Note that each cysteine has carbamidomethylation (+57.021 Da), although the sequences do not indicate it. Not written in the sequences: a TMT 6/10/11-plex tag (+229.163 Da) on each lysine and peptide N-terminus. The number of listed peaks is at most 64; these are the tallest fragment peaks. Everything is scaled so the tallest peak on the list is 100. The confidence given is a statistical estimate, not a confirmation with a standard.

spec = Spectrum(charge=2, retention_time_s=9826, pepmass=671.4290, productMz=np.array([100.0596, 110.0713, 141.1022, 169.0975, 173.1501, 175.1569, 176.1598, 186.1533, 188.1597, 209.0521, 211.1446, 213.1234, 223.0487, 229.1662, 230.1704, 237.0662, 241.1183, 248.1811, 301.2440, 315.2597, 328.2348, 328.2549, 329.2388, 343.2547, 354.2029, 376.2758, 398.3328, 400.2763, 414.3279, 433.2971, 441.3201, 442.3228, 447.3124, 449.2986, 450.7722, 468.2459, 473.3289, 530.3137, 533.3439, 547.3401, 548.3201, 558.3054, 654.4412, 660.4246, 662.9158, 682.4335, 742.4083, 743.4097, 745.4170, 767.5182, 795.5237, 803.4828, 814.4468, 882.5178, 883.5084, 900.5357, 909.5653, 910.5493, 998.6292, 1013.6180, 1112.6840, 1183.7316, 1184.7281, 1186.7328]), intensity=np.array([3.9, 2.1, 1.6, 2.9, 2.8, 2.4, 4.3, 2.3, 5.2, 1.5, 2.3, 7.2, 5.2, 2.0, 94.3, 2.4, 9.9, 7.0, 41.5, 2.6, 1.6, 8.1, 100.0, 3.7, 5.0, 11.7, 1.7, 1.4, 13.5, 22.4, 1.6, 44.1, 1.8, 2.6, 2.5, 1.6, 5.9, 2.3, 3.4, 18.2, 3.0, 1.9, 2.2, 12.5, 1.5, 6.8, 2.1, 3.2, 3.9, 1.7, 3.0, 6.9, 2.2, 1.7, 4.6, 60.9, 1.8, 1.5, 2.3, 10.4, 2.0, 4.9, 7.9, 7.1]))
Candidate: VIPE[Methyl]LNGK
How sure: fairly high
Mass error: +0.1 ppm; Backbone bonds with an ion: 7 of 7; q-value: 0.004; Neutral mass: 1340.843 Da; Residues the ladder does not order: none
Fragment assignments:
  376.2758 y1
  433.2971 y2
  547.3401 y3
  660.4246 y4
  803.4828 y5
  900.5357 y6
  450.7722 y6++
  1013.6180 y7
  329.2388 b1
  442.3228 b2
  682.4335 b4
  795.5237 b5
  909.5653 b6
  530.3137 y3-NH3
  882.5178 y6-H2O
  883.5084 y6-NH3
  301.2440 a1
  414.3279 a2
  654.4412 a4
  767.5182 a5
  662.9158 prec-NH3++
  211.1446 internal IP
  213.1234 internal PE[Methyl]-CO
  241.1183 internal PE[Methyl]
  354.2029 internal IPE[Methyl]
  468.2459 internal PE[Methyl]LN
  230.1704 cleaved tag

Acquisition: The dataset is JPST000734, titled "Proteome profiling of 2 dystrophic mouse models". The sample originates from Mus musculus. Sample conditions: strain: C57BL/6 background; material: tibialis anterior muscle; health: mixed: healthy and Duchenne muscular dystrophy models; time: 80 weeks of age; multiplexed genotypes: wild type, mdx, mdx52 (3 mice each). Enzymatic digestion was performed using trypsin. MS instrument: Q Exactive | fragmentation: HCD.